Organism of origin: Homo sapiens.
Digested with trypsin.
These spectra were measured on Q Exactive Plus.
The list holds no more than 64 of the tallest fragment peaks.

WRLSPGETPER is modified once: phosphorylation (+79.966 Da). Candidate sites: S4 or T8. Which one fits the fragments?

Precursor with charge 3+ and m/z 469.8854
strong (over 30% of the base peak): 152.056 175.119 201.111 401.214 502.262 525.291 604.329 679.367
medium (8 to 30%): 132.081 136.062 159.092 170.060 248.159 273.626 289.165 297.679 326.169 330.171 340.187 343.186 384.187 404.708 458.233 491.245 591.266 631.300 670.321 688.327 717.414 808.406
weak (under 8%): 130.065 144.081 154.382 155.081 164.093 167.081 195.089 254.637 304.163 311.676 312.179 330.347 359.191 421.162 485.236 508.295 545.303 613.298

The evidence from y4 at 502.262, y5 at 631.300 and y6 at 688.327 fits S4 and not T8. Position of the modification: S4. Written out: WRLS[+79.9663]PGETPER.

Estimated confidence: 0.99
Fragment ions: 401.214 = y3, 502.262 = y4, 175.119 = y1, 525.291 = b4-H3PO4, 679.367 = b6-H3PO4, 201.111 = y3++, 808.406 = b7-H3PO4, 670.321 = y6-H2O, 688.327 = y6, 343.186 = b2, 340.187 = b6-H3PO4++, 159.092 = imm(W), 631.300 = y5, 384.187 = y3-NH3, 404.708 = b7-H3PO4++, 613.298 = y5-H2O, 304.163 = y2, 311.676 = b5-H3PO4++, 485.236 = y4-NH3, 155.081 = int. PG